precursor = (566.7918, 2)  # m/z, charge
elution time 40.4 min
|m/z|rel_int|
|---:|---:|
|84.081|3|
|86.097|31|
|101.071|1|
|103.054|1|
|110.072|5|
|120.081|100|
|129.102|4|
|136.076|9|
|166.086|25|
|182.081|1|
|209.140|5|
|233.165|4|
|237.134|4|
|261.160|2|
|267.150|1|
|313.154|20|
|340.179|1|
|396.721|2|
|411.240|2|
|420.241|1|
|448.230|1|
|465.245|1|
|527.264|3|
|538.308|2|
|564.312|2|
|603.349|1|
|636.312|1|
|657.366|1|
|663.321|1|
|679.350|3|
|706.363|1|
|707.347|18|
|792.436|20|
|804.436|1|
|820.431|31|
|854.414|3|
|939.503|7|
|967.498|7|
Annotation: imm L/I 86.097, imm Q 101.071, imm F 120.081, imm Y 136.076, y1 166.086, int. IF-CO 233.165, int. IF 261.160, y2 313.154, b3 448.230, b5 636.312, a6 679.350, b6 707.347, a7 792.436, b7 820.431, a8 939.503, b8 967.498
Candidate: YQRSTAIFF
Assignment confidence: near certain, 99%
Calculated mass: 1131.5713 Da
Mass error: -2.0 ppm
Matched intensity: 85%
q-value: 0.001
Protein match: Cation-independent mannose-6-phosphate receptor (IGF2R, P11717)
Protein's organism: Homo sapiens
Observed mass: 1131.569 Da
Residues whose order the peaks leave open: Y1-R3, S4-T5

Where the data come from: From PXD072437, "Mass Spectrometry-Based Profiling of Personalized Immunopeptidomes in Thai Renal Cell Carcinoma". The specimen is from Homo sapiens. Tissue pulverised and lysed; HLA class I complexes immunopurified with W6/32 antibody on Protein G; peptides eluted in 10% acetic acid; offline RP-HPLC into 11 pooled fractions; nano LC-MS/MS on Q Exactive, label-free. The sample: material: kidney tumour tissue; clinical group: renal cell carcinoma; extract: HLA class I immunopeptides (W6/32 immunoprecipitation); fraction: 6. Enzyme: none (no digestion step). Spectra from Q Exactive HF.